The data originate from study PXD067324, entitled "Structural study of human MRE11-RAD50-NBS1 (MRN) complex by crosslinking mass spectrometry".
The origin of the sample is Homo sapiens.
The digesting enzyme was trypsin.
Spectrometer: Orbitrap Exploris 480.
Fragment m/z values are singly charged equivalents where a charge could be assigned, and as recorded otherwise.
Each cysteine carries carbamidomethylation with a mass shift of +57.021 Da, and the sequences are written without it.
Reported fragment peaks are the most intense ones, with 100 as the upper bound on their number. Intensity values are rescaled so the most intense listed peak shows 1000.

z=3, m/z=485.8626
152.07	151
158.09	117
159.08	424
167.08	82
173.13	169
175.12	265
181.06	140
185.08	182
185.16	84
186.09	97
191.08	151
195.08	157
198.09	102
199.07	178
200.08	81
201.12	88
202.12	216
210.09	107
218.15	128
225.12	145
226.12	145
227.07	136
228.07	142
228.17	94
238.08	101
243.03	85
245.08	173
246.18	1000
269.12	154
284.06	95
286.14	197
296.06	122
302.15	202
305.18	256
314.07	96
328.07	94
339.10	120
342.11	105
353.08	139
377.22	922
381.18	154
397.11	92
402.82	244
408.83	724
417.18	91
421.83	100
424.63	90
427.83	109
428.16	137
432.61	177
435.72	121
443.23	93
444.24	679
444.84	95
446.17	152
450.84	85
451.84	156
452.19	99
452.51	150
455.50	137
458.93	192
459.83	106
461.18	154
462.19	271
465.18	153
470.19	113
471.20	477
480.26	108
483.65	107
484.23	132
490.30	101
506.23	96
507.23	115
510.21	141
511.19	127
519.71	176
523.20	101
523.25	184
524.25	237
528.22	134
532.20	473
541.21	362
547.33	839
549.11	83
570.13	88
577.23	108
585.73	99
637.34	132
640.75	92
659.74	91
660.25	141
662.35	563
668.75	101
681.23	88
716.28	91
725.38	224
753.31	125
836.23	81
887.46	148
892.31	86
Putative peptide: ASQDNPQDGIMVK and an iron(III) ion in place of three protons (+52.911 Da), position not fixed by the fragments
Chance of being right: 0.90
Source protein: Serine-protein kinase ATM (ATM, Q13315)
Peak assignments:
b(2): 159.08
y(2)-H2O: 228.17
y(2): 246.18
b(3)-H2O: 269.12
int(DGI): 286.14
int(GIM): 302.15
y(3): 377.22
int(DGIM): 417.18
y(8)-NH3++: 435.72
y(8)++: 444.24
y(4): 490.30
y(5): 547.33
y(6): 662.35
y(8): 887.46